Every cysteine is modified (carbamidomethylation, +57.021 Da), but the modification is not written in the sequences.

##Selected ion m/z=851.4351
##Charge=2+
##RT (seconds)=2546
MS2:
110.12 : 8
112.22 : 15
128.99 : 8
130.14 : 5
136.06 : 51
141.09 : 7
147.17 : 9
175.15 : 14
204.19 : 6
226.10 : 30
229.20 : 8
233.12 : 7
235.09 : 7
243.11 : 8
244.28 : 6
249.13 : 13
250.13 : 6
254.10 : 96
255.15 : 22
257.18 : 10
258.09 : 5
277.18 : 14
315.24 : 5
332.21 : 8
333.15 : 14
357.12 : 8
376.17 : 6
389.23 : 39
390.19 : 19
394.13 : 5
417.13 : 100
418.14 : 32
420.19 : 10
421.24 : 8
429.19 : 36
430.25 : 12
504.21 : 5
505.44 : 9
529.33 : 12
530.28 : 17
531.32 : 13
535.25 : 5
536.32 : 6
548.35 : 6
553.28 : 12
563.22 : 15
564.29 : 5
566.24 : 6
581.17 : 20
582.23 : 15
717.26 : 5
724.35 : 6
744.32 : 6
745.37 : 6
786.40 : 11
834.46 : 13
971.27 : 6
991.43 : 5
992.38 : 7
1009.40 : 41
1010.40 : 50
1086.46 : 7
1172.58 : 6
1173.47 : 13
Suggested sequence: [Delta:H(2)C(2)]-GGIYLYPSTASHPQGK (probable, 90%)
Modifications: an acetaldehyde adduct on the N-terminus
Matched intensity: 56%
Neutral mass: 1700.856 Da
Ion assignments: 147.17 = y1, 204.19 = y2, 332.21 = y3, 429.19 = y4, 566.24 = y5, 724.35 = y7, 1009.40 = y10, 505.44 = y10^2, 1172.58 = y11, 141.09 = b2, 254.10 = b3, 417.13 = b4, 530.28 = b5, 128.99 = y1-18, 315.24 = y3-17, 548.35 = y5-18, 991.43 = y10-18, 992.38 = y10-17, 226.10 = a3, 389.23 = a4, 110.12 = Imm-H, 136.06 = Imm-Y, 418.14 = b4 iso1, 430.25 = y4 iso1

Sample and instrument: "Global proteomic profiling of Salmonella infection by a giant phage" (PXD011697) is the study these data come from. Sampled organism(s): Salmonella phage SPN3US. The sample: material: cells; medium: M9CA medium with glucose. Digestion of the proteins employed trypsin. Instrument = Orbitrap Fusion Lumos. Fragment masses are of low resolution, good to about 0.5 m/z.